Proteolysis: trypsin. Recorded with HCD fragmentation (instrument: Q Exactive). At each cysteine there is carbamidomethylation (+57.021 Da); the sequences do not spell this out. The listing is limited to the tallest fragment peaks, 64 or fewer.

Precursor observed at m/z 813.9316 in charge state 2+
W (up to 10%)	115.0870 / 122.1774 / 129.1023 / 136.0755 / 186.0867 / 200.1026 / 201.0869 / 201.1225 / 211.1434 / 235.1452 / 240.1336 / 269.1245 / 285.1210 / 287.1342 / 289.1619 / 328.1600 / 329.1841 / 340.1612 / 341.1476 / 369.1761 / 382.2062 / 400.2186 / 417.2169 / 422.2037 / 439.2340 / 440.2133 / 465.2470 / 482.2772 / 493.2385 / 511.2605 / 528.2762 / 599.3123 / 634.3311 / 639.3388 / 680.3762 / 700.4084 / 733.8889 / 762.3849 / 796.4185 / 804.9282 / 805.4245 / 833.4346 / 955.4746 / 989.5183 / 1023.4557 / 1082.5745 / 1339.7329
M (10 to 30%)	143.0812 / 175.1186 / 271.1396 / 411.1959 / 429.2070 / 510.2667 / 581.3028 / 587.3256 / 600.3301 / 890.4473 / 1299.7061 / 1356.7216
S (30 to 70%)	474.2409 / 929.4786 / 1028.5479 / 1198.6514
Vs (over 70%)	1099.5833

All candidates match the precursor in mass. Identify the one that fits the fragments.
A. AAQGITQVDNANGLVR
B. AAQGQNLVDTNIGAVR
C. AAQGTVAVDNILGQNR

C, sequence AAQGTVAVDNILGQNR.

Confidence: confident, 99%
Explained peaks:
- 175.12: y1
- 289.16: y2
- 417.22: y3
- 474.24: y4
- 587.33: y5
- 700.41: y6
- 929.48: y8
- 465.25: y8^2
- 1028.55: y9
- 1099.58: y10
- 1198.65: y11
- 1299.71: y12
- 1356.72: y13
- 143.08: b2
- 271.14: b3
- 328.16: b4
- 429.21: b5
- 528.28: b6
- 599.31: b7
- 733.89: y14-H2O^2
- 411.20: b5-H2O
- 510.27: b6-H2O
- 581.30: b7-H2O
- 680.38: b8-H2O
- 115.09: a2
- 804.93: p-H2O^2
- 805.42: p-NH3^2
- 186.09: internal-QG
- 200.10: internal-AQ
- 201.12: internal-TV
- 269.12: internal-QGT-H2O
- 287.13: internal-QGT
- 329.18: internal-GTVA